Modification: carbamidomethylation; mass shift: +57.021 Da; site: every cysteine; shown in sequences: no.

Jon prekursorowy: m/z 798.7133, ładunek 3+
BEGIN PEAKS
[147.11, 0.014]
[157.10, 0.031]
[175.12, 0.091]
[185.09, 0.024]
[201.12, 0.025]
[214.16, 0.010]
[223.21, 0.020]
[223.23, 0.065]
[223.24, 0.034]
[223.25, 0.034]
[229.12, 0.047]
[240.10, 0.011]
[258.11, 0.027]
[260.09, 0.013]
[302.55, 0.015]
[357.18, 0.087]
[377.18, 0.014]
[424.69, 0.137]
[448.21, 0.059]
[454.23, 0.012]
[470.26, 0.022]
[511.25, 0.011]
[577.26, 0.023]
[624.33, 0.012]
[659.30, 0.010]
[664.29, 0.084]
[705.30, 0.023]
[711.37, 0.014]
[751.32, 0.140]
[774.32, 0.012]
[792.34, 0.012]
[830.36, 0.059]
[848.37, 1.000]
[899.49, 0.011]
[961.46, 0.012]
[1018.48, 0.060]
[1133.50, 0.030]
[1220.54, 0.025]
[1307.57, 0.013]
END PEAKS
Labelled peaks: {"175.12": "y(1) +R", "377.18": "y(3) +SD", "448.21": "y(4) +A", "577.26": "y(5) +E", "664.29": "y(6) +S", "751.32": "y(7) +S", "848.37": "y(8) +P", "424.69": "y(8) 2+", "961.46": "y(9) +I", "1018.48": "y(10) +G", "1133.50": "y(11) +D", "1220.54": "y(12) +S", "1307.57": "y(13) +S", "229.12": "b(2) +VE", "357.18": "b(3) +Q", "470.26": "b(4) +I", "899.49": "b(9)", "830.36": "y(8)-H2O", "624.33": "b(6)-H2O", "711.37": "b(7)-H2O", "201.12": "a(2)", "157.10": "internal PS-CO", "185.09": "internal PS", "240.10": "internal EQ-H2O", "258.11": "internal EQ", "260.09": "internal SDG"}
ID: VEQITASLGTSSSDGIPSSEASDR 0.99
Molecular formula: C96H160N28O43
Calculated mass: 2393.1194 Da
Bond coverage: 16 of 23
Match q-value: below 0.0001
Species: Cajanus cajan
Residues the ladder does not order: V1-E2, T5-G9, T10-S11, S22-D23

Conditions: Organism: Cajanus cajan. Sample conditions: material: leaf. Digested with trypsin. These spectra were measured on Q Exactive HF.